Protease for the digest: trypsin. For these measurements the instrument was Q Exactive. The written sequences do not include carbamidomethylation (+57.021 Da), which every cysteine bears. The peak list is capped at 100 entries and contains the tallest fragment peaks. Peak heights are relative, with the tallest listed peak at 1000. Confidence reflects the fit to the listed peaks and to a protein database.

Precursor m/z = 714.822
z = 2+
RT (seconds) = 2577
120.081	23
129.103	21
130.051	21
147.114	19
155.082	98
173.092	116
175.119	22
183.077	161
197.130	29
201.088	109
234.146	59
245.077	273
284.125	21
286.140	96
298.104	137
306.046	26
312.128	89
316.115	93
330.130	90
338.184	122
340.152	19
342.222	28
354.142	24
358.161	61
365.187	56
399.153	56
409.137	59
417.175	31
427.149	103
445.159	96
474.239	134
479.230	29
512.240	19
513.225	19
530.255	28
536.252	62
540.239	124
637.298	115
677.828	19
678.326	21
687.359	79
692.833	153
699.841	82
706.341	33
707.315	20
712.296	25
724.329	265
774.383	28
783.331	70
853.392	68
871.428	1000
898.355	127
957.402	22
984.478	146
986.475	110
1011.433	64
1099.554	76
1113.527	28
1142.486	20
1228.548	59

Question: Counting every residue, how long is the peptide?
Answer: 13 residues long.

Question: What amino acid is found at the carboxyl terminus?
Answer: Lysine (K).

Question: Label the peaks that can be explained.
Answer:
mz,ion
147.114,y1 +K
234.146,y2 +S
365.187,y3 +M
479.230,y4 +N
536.252,y5 +G
637.298,y6 +T
724.329,y7 +S
984.478,y9 +IF
1113.527,y10 +E
1228.548,y11 +D
201.088,b2 +EA
316.115,b3 +D
445.159,b4 +E
129.103,y1-H2O
853.392,y8-H2O
183.077,b2-H2O
298.104,b3-H2O
427.149,b4-H2O
173.092,a2
340.152,internal DEI-H2O
358.161,internal DEI
120.081,Imm-F

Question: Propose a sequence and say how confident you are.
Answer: EADEIFSTGNMSK 99%

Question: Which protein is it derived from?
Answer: Probable branched-chain-amino-acid aminotransferase (BruAb2_0559, Q578F8), residues 241 to 253.

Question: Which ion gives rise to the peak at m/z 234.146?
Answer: m/z 234.146 corresponds to y2, i.e. the last 2 residues (SK), charge 1+.